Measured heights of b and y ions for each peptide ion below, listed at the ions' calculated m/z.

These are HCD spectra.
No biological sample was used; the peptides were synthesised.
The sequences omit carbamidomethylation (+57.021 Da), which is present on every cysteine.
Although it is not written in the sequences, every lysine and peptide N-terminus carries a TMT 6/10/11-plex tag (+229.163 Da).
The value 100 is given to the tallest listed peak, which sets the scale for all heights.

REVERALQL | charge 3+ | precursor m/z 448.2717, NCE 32
(132.102,58) = y1
(193.639,25) = b1²⁺
(258.161,31) = b2²⁺
(260.160,11) = y2
(307.695,11) = b3²⁺
(372.216,22) = b4²⁺
(450.267,19) = b5²⁺
(485.785,19) = b6²⁺
(542.327,100) = b7²⁺
(600.383,8) = y5
(606.357,50) = b8²⁺
(729.425,11) = y6
(743.425,6) = b4
(828.494,25) = y7
(957.536,8) = y8

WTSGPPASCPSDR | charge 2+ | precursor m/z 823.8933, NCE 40
(175.119,100) = y1
(290.146,7) = y2
(416.250,52) = b1
(474.231,35) = y4
(493.722,3) = y9²⁺
(517.297,30) = b2
(604.329,26) = b3
(634.261,10) = y5
(661.351,69) = b4
(721.293,10) = y6
(758.403,7) = b5
(792.331,4) = y7
(889.383,11) = y8
(926.493,8) = b7
(986.436,19) = y9
(1013.525,7) = b8
(1043.458,17) = y10
(1130.490,15) = y11
(1173.556,3) = b9
(1231.537,19) = y12

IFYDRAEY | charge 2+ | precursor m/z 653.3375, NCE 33
(182.081,23) = y1
(343.254,72) = b1
(462.761,60) = b5²⁺
(490.323,39) = b2
(498.279,13) = b6²⁺
(538.262,82) = y4
(562.801,100) = b7²⁺
(768.413,75) = b4
(816.352,17) = y6
(963.421,81) = y7

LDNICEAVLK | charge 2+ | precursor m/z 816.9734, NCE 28
(343.254,36) = b1
(376.276,83) = y1
(458.281,100) = b2
(489.360,68) = y2
(572.324,48) = b3
(588.428,28) = y3
(659.465,38) = y4
(685.408,45) = b4
(788.508,23) = y5
(845.439,18) = b5
(948.539,61) = y6
(974.481,47) = b6
(1045.519,56) = b7
(1061.623,18) = y7
(1144.587,64) = b8
(1175.666,57) = y8
(1257.671,37) = b9
(1290.693,34) = y9

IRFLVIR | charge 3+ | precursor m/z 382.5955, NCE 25
(175.119,76) = y1
(194.139,7) = y3²⁺
(250.181,79) = b2²⁺
(250.681,23) = y4²⁺
(288.203,46) = y2
(323.716,12) = b3²⁺
(324.216,8) = y5²⁺
(343.254,15) = b1
(380.258,21) = b4²⁺
(387.271,100) = y3
(402.266,6) = y6²⁺
(429.792,83) = b5²⁺
(486.334,81) = b6²⁺
(499.355,1) = b2
(500.355,46) = y4
(647.424,43) = y5
(759.508,3) = b4
(858.576,16) = b5

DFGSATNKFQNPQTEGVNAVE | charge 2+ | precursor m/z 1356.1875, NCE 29
(148.060,1) = y1
(247.129,3) = y2
(345.197,29) = b1
(432.209,3) = y4
(492.266,8) = b2
(549.287,5) = b3
(588.299,2) = y6
(636.319,8) = b4
(707.356,9) = b5
(717.341,4) = y7
(777.919,12) = b10²⁺
(808.404,7) = b6
(818.389,5) = y8
(834.941,41) = b11²⁺
(883.467,5) = b12²⁺
(922.447,5) = b7
(947.497,34) = b13²⁺
(998.020,26) = b14²⁺
(1043.500,37) = y10
(1062.542,78) = b15²⁺
(1091.052,54) = b16²⁺
(1140.587,77) = b17²⁺
(1157.543,3) = y11
(1184.093,4) = y20²⁺
(1197.608,76) = b18²⁺
(1233.127,100) = b19²⁺
(1279.705,12) = b8
(1282.661,95) = b20²⁺
(1285.602,3) = y12
(1426.773,10) = b9
(1554.832,18) = b10
(1668.875,34) = b11
(1893.986,3) = b13

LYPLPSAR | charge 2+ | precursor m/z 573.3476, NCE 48
(175.119,62) = y1
(246.156,9) = y2
(333.188,4) = y3
(343.254,84) = b1
(430.241,27) = y4
(506.318,100) = b2
(543.325,3) = y5
(603.370,9) = b3
(640.378,25) = y6
(716.454,13) = b4
(803.441,13) = y7

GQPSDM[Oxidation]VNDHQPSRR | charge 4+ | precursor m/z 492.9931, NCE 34
(175.119,10) = y1
(258.156,2) = y4²⁺
(260.812,2) = y6³⁺
(287.192,10) = b1
(322.185,2) = y5²⁺
(370.192,1) = y9³⁺
(390.715,62) = y6²⁺
(415.250,100) = b2
(419.204,2) = y10³⁺
(448.228,7) = y7²⁺
(457.546,2) = y11³⁺
(505.250,37) = y8²⁺
(515.305,8) = y4
(518.907,5) = y13³⁺
(554.784,28) = y9²⁺
(599.335,6) = b4
(628.302,10) = y10²⁺
(643.363,1) = y5
(685.815,15) = y11²⁺
(714.362,14) = b5
(729.331,6) = y12²⁺
(777.858,1) = y13²⁺
(780.422,2) = y6
(861.397,3) = b6